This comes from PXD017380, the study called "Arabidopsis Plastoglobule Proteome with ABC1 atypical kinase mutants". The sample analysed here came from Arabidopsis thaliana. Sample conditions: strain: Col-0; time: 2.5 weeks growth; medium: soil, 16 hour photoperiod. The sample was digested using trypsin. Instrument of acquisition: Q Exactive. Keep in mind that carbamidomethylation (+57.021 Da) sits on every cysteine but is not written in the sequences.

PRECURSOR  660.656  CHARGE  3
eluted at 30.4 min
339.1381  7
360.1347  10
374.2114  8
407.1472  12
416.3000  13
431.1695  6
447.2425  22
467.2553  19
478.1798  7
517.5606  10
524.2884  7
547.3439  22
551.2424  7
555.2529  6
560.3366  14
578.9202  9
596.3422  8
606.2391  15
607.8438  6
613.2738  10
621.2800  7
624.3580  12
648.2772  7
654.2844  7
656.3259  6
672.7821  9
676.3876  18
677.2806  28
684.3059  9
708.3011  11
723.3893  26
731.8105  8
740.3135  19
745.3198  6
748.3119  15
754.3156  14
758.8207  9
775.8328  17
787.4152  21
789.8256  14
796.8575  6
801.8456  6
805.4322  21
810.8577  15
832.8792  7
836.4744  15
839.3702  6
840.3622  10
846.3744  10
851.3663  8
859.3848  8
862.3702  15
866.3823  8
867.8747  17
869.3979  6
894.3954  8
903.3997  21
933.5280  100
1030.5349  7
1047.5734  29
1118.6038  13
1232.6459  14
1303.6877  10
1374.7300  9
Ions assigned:
360.1347	internal-CAQ
374.2114	internal-PLY
407.1472	b(3)
447.2425	y(3)
478.1798	b(4)
524.2884	y(8)^2
606.2391	b(5)
624.3580	internal-PLYLH
677.2806	b(6)
723.3893	y(5)
748.3119	b(7)
787.4152	y(14)^2
836.4744	y(6)
862.3702	b(8)
869.3979	b(9)-64
933.5280	y(7)
1030.5349	y(8)-17
1047.5734	y(8)
1118.6038	y(9)
1232.6459	y(10)
1303.6877	y(11)
1374.7300	y(12)
Plausible peptides: {"M(ox)VCAQAANANPLYLHYK": "99%"}
PTMs: oxidation on M1
Formula: C87H134N24O25S2
Matched intensity: 47%
Cleavages seen: 11 of 16
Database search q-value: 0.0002
Neutral mass: 1978.946 Da